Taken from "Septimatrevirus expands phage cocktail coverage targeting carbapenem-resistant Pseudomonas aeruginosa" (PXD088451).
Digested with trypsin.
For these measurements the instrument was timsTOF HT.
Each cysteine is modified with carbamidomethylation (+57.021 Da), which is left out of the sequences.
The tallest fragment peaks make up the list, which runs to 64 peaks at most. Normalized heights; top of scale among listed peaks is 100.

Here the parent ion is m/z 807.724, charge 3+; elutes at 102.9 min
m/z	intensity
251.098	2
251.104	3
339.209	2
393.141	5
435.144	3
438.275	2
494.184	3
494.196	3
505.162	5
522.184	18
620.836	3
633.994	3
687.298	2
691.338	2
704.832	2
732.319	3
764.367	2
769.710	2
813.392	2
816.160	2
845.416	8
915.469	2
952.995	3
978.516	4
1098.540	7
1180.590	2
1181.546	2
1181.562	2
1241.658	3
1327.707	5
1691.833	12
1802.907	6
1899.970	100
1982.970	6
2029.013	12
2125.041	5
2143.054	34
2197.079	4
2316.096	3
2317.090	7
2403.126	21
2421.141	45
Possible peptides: {"DYNEPLPALSLMYHLSDEWK": "90%"}
PTMs: none
Molecular formula: C111H161N25O34S
Calculated monoisotopic mass: 2420.1358 Da
Share of listed intensity explained: 68%
Explained peaks:
mz,ion
251.10,a(2)
393.14,b(3)
505.16,b(4)-NH3
522.18,b(4)
704.83,y(11) 2+
732.32,b(6)
845.42,y(14) 2+
1802.91,y(15)
1899.97,y(16)
2029.01,y(17)
2125.04,y(18)-H2O
2143.05,y(18)
2421.14,p